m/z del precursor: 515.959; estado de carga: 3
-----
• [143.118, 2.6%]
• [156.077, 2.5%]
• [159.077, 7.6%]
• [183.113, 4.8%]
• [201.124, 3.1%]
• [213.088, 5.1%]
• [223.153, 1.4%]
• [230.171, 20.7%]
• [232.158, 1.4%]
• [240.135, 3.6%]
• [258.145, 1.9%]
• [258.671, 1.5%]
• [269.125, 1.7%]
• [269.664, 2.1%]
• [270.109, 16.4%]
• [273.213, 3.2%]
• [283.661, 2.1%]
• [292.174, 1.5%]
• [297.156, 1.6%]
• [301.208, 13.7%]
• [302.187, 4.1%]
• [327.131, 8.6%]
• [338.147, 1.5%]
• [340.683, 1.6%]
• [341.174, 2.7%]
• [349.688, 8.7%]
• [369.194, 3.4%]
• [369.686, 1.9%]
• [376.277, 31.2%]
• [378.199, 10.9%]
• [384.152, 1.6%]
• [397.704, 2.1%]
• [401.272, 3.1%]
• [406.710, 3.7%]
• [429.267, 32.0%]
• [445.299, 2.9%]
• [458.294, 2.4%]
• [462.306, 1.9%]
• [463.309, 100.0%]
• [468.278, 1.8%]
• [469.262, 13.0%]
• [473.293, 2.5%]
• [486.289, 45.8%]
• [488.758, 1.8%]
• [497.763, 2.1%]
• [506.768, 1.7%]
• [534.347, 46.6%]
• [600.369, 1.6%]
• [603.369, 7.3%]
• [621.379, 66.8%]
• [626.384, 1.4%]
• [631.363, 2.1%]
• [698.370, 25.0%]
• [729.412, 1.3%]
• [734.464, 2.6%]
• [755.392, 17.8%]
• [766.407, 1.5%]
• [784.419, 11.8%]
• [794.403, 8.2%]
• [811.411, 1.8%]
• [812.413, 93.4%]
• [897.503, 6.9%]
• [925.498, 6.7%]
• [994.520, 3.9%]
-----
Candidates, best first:
1. [TMT6plex]-AQGPDGGLSASK[TMT6plex] | 99%
Formula: C60[13C]8H114N16[15N]2O22 | Calculated monoisotopic mass: 1544.8564 Da | Intensity explained: 90% | Bonds covered: 10 of 11 | Protein: Nicotinate phosphoribosyltransferase (Naprt, Q9VQX4) | Protein positions: 185-196 | Species: Drosophila melanogaster | Observed mass: 1544.855 Da | Order not shown by the fragments: P4-D5
Assignments: 159.077 int. SA, 183.113 int. LS-H2O, 201.124 int. LS, 213.088 int. PD, 223.153 y2-H2O^2, 230.171 cleaved tag, 232.158 y2^2, 240.135 int. GLS-H2O, 258.145 int. GLS, 258.671 y3-H2O^2, 270.109 int. GPD, 273.213 a1, 301.208 b1, 302.187 y4-H2O^2, 327.131 int. GPDG, 376.277 y1, 401.272 a2, 429.267 b2, 445.299 y2-H2O, 458.294 a3, 463.309 y2, 468.278 b3-H2O, 469.262 b3-NH3, 486.289 b3, 534.347 y3, 603.369 y4-H2O, 621.379 y4, 698.370 b5, 734.464 y5, 755.392 b6, 784.419 a7, 794.403 b7-H2O, 812.413 b7, 897.503 a8, 925.498 b8, 994.520 b9-H2O

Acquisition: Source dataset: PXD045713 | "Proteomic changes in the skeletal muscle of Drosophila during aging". The sample comes from Drosophila melanogaster. Sample details: run type: fraction series; strain: w1118; material: thorax (skeletal muscle), male; mixed conditions: age 1 week and 8 weeks; fraction: 13. Proteins were proteolysed with trypsin. Measured on Orbitrap Fusion (HCD).